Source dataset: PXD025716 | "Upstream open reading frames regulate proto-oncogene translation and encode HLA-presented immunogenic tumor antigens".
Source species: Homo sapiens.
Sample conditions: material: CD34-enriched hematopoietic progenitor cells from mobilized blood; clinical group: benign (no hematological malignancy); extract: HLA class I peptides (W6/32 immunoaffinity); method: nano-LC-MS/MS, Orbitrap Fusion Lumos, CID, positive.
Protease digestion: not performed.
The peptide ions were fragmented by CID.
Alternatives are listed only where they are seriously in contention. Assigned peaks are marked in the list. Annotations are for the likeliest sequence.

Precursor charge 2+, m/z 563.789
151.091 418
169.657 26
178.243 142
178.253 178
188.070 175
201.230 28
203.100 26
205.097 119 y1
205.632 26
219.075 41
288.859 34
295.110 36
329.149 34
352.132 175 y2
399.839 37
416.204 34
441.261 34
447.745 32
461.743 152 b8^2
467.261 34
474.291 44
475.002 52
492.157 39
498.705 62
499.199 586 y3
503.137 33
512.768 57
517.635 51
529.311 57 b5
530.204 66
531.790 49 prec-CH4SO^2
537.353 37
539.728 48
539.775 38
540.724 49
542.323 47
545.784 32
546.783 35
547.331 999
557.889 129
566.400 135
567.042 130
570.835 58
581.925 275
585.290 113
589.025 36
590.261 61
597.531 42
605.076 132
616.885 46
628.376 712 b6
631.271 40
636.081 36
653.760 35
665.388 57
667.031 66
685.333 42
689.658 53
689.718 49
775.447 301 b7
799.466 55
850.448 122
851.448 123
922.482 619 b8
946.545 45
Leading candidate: RSLTAVFM(ox)W [near certain, 99%]
Calculated mass: 1125.5641 Da
Matched intensity: 36%
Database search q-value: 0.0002
Taxon: Homo sapiens
Neutral mass: 1125.563 Da
Residues the ladder does not order: R1-A5